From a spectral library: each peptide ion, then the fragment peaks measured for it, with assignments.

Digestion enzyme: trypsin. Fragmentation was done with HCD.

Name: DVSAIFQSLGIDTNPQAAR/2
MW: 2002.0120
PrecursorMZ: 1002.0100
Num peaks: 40
172.071 52
175.119 19 y1
183.149 12
187.108 13 a2
211.144 10
215.102 18 b2
226.118 12 int(PQ)
243.145 13
246.156 12 y2
271.139 68 int(QAA)
276.133 10 int(FQ)
284.123 21 b3-H2O
325.186 10
340.188 10
355.160 59 b4-H2O
359.239 16
373.171 39 b4
458.259 9 a5
486.256 24 b5
542.304 40 y5
632.337 16
633.328 11 b6
656.344 12 y6
757.393 34 y7
779.403 12
850.440 32
872.420 50 y8
965.466 24
985.503 21 y9
1042.526 97 y10
1078.552 14
1155.610 30 y11
1179.599 31
1242.642 53 y12
1308.641 18
1353.674 12 y13-NH3
1370.703 24 y13
1517.776 42 y14
1518.777 100
1633.804 29
Assignment confidence: near certain